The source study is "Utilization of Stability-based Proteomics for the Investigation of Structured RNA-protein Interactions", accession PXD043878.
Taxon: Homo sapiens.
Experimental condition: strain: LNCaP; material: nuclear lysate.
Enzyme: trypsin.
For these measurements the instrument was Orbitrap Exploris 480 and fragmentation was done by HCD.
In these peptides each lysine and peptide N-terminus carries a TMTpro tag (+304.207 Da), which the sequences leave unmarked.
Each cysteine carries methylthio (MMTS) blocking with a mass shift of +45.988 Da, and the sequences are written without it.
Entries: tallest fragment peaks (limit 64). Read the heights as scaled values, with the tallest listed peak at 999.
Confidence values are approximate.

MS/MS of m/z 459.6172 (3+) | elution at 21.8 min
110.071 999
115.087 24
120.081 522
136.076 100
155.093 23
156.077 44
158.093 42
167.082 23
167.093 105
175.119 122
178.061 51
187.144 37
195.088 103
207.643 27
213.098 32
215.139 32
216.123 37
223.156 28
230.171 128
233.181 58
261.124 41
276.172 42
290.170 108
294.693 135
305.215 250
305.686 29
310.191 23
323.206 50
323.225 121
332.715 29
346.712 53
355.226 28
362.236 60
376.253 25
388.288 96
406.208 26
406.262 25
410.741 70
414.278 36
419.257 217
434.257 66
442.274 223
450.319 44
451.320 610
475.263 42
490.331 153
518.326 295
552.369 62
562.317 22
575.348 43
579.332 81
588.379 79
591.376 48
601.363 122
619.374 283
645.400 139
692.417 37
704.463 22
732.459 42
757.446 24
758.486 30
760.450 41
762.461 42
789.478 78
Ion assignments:
- y1 +K, 451.320
- y2 +H, 588.379
- y2++, 294.693
- y3 +G, 645.400
- y3++, 323.206
- y4 +L, 758.486
- b1 +G, 362.236
- b2 +G, 419.257
- b3 +V, 518.326
- b4 +T, 619.374
- b5 +L, 732.459
- b6 +G, 789.478
- b4-H2O, 601.363
- a3, 490.331
- a4, 591.376
- a5, 704.463
- internal-GH-CO, 167.093
- internal-TL-CO, 187.144
- internal-GH, 195.088
- internal-TL, 215.139
- immonium H, 110.071
- whole tag, 305.215
Possible peptides:
* GGVTLGHK: very strong, 99%
Modified residues: only the fixed ones
Chemical formula: C49[13C]14H107N13[15N]4O16
Calculated mass: 1375.8433 Da
Precursor error: -9.8 ppm
Explained intensity: 59%
Bond coverage: 7 of 7
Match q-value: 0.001
Protein match: Sorbitol dehydrogenase (SORD, Q00796)
Residues: 168-175
Protein's organism: Homo sapiens
Observed mass: 1375.830 Da